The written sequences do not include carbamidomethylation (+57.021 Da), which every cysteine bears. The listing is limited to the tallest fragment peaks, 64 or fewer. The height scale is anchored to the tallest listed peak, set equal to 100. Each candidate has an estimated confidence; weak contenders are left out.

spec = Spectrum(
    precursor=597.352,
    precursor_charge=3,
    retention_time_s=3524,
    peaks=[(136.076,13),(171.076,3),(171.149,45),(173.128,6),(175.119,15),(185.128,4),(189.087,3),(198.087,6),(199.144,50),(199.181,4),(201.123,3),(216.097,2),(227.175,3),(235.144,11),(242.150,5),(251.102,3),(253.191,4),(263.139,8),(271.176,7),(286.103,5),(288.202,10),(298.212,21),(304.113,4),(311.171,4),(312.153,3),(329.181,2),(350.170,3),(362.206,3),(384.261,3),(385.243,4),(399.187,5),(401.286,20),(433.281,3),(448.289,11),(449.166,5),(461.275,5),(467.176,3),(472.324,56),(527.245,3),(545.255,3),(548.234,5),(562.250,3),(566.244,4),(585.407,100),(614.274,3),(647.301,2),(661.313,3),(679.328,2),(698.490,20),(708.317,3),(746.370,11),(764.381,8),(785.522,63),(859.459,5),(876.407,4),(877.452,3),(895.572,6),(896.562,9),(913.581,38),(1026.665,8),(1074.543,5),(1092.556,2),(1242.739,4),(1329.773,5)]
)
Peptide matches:
#1 VVVYSN[+0.9840]TIQSIIAIIR (confidence 0.99)
Modified residues: deamidation on N6
Formula: C82H140N20O24
Source protein: Guanine nucleotide-binding protein G(i) subunit alpha-3 (GNAI3, P08754)
Protein positions: 71-86
Protein's organism: Homo sapiens
Order not shown by the fragments: N6-T7
Peak assignments: [(585.41, "y_5"), (785.52, "y_7"), (472.32, "y_4"), (199.14, "b_2"), (171.15, "a_2"), (913.58, "y_8"), (298.21, "b_3"), (698.49, "y_6"), (401.29, "y_3"), (175.12, "y_1"), (136.08, "imm(Y)"), (235.14, "internal-VY-CO"), (448.29, "y_8-H2O^2"), (746.37, "b_7-H2O"), (288.20, "y_2"), (896.56, "y_8-NH3"), (1026.67, "y_9"), (263.14, "internal-VY"), (764.38, "b_7"), (271.18, "y_2-NH3"), (895.57, "y_8-H2O"), (198.09, "internal-QS-H2O"), (173.13, "internal-SI-CO"), (242.15, "internal-IQ"), (286.10, "internal-SN[+0.9840]T-H2O"), (1329.77, "y_12"), (1074.54, "b_10-H2O"), (859.46, "b_8-H2O"), (461.28, "b_4"), (185.13, "internal-IA"), (304.11, "internal-SN[+0.9840]T"), (199.18, "internal-II-CO"), (1242.74, "y_11"), (311.17, "internal-IQS-H2O"), (385.24, "internal-SIIA"), (467.18, "internal-YSN[+0.9840]T"), (251.10, "internal-YS"), (201.12, "internal-SI"), (433.28, "a_4"), (350.17, "internal-VYS"), (362.21, "internal-VVY"), (384.26, "y_3-NH3"), (227.18, "internal-II"), (216.10, "internal-QS"), (1092.56, "b_10"), (329.18, "internal-IQS")]

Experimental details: Species sampled: Homo sapiens. enzyme=trypsin. Fragmentation = HCD.